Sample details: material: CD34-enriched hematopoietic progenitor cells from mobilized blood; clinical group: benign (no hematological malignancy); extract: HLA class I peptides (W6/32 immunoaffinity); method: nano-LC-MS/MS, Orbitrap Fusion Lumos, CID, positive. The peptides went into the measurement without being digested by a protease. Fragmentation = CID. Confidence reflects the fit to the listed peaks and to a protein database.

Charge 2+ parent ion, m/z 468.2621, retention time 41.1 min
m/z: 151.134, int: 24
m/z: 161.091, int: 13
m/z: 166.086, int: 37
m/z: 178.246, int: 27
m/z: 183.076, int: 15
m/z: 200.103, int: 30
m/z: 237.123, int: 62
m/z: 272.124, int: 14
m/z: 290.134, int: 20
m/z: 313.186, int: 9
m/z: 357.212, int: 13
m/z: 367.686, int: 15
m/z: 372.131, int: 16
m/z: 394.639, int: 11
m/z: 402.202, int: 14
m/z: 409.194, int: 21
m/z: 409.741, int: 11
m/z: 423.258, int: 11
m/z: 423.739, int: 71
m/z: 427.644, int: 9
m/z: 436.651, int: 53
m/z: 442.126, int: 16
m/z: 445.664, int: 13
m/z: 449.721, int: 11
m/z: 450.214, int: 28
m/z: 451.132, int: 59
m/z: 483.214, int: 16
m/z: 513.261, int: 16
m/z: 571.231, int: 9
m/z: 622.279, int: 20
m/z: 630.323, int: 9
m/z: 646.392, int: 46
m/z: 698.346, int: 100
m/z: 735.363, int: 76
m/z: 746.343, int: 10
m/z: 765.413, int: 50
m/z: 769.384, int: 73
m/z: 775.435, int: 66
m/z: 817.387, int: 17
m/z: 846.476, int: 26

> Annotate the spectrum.
mz,ion
161.091,y2 +AA
290.134,y3 +E
765.413,y7
646.392,b6
775.435,b7 +E
846.476,b8 +A
423.739,b8^2
272.124,y3-H2O

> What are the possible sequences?
- GLYKALEAA (confidence 99%)